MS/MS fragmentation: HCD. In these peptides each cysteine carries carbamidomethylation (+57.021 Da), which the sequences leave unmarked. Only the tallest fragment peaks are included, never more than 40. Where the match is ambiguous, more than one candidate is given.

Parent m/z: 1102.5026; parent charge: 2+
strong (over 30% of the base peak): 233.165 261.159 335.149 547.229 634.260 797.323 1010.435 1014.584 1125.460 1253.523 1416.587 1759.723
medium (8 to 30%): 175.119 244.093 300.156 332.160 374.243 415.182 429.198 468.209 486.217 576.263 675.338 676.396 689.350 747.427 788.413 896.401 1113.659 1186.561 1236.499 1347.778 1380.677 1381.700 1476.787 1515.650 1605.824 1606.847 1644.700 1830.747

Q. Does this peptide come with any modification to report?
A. No, none to report.

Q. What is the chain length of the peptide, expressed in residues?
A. Peptide length = 18 residues.

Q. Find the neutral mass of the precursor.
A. The expression (m/z − 1.00728) × 2 evaluates to 2202.991 Da.

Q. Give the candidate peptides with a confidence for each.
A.
#1 FLLADEVYQDNVYSPDCR | 99%

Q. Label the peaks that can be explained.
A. y1 at 175.119, a2 at 233.165, QD internal at 244.093, b2 at 261.159, LAD internal at 300.156, y2 at 335.149, b3 at 374.243, ADEV internal at 415.182, LADE internal at 429.198, y4 at 547.229, y5 at 634.260, b6 at 689.350, b7 at 788.413, y6 at 797.323, y7 at 896.401, y8 at 1010.435, y9 at 1125.460, y10-NH3 at 1236.499, y10 at 1253.523, y11 at 1416.587, y12 at 1515.650, y13 at 1644.700, y14 at 1759.723, y15 at 1830.747

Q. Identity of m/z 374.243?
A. The peak at m/z 374.243 is b3: the first 3 residues (FLL), charge 1+.

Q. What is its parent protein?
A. Alanine aminotransferase 2 (GPT2, Q8TD30), residues 295 to 312.